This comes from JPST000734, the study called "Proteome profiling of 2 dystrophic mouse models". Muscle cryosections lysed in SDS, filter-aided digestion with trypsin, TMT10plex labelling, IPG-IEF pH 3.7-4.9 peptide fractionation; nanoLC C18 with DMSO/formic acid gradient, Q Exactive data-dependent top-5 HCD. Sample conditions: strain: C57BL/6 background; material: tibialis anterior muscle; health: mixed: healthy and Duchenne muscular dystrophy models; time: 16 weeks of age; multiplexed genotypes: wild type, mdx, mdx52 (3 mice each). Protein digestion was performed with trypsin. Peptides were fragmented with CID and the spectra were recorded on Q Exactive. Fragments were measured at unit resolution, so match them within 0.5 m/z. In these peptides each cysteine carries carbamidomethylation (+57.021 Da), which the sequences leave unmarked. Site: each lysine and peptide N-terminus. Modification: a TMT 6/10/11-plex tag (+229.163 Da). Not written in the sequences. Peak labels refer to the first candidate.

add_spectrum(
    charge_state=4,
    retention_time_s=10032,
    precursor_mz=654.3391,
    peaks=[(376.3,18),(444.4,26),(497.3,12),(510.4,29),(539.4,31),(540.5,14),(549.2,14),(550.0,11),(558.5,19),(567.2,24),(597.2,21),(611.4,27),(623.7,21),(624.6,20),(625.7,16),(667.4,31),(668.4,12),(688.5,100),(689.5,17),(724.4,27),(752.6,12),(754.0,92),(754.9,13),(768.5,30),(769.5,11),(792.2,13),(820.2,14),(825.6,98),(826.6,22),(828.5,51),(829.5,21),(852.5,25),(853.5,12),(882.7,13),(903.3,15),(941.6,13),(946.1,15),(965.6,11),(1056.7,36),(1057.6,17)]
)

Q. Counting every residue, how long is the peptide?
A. Peptide length = 18 residues.

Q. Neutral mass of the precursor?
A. 2613.327 Da [(m/z − 1.00728) × 4].

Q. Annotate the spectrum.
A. 688.5: b8 2+, 825.6: b10 2+, 754.0: b9 2+, 510.4: b5 2+, 724.4: y6, 611.4: y5, 852.5: y7, 946.1: b12 2+, 752.6: b15 3+, 853.5: y7 iso1, 497.3: y4, 965.6: y8

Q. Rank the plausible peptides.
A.
- KMEGDLNEME[+14.0157]IQLNHANR, 0.90

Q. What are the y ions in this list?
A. y4, y5, y6, y7 and y8.

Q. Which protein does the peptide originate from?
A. Myosin-4 (Myh4, Q5SX39), residues 1621 to 1638; the same sequence is also encoded elsewhere (other genes: 1).

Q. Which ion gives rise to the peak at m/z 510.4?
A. m/z: 510.4 | Ion: b5 2+ | Description: the first 5 residues (KMEGD), charge 2+